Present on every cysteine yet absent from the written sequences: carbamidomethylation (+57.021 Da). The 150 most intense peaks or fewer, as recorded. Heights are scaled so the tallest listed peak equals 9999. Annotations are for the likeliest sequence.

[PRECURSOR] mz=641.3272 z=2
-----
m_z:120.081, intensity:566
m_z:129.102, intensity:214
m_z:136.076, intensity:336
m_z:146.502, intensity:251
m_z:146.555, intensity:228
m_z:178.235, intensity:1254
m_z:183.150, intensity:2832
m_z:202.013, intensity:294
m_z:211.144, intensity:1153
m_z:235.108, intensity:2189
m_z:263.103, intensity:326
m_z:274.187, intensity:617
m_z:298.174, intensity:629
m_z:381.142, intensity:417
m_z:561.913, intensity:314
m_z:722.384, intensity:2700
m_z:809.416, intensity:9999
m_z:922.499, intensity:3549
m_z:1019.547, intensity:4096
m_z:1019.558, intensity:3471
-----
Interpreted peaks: 120.081 immonium F, 136.076 immonium Y, 183.150 int PL-CO, 211.144 int PL, 235.108 a2, 263.103 b2, 274.187 y2, 298.174 int PLS, 722.384 y6, 809.416 y7, 922.499 y8, 1019.547 y9
Sequence: DFPLSGYVEVR
Confidence: 99%
Mods: none
Chemical formula: C59H88N14O18
Calculated mass: 1280.6401 Da
Explained intensity: 82%
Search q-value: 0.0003

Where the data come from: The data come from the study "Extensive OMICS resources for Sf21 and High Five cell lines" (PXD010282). Species listed for the study: Spodoptera frugiperda and Trichoplusia ni. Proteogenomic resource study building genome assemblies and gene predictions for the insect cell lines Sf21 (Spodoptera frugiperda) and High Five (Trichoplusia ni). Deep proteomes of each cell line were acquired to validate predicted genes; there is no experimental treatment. For digestion, trypsin was used. Multiply charged fragments may be listed at their singly charged m/z, since the data were charge-deconvoluted.